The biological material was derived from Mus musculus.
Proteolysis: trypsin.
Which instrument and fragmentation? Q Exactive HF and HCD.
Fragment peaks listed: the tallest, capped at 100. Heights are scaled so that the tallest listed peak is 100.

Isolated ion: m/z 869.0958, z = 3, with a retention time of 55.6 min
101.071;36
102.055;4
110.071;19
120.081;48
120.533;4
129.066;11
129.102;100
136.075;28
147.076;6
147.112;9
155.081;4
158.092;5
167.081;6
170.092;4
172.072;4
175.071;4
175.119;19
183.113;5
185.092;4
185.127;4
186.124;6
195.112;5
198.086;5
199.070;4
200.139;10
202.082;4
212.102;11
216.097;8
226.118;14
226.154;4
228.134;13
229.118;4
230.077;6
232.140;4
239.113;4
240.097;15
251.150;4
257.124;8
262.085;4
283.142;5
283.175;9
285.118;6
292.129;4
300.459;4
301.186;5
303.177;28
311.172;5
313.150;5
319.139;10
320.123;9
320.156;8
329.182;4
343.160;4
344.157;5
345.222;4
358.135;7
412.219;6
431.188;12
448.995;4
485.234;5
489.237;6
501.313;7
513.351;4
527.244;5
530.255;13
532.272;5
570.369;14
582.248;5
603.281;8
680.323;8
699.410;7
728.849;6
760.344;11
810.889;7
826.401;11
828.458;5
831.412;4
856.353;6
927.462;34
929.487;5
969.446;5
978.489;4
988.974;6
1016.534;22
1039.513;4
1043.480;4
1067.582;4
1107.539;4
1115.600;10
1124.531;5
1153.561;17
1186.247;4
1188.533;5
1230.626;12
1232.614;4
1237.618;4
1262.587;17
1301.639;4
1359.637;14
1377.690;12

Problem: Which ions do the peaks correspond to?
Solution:
immonium F 120.081
immonium Q 101.071
y9 1016.534
y1 175.119
y5 570.369
b5 530.255
b4 431.188
y12 1377.690
y11 1230.626
y10 1115.600
y3-NH3++ 200.139
y6 699.410
internal QDN 358.135
y17++ 988.974
a2 147.076
b3-H2O 285.118
y7 828.458
y8 929.487
internal SQQ 344.157
y1-NH3 158.092
b2 175.071
y4 513.351
immonium E 102.055
internal DNL 343.160

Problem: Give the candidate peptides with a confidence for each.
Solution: SSQQVVEQDNLFDVSTEEGPIKR - confident, 99%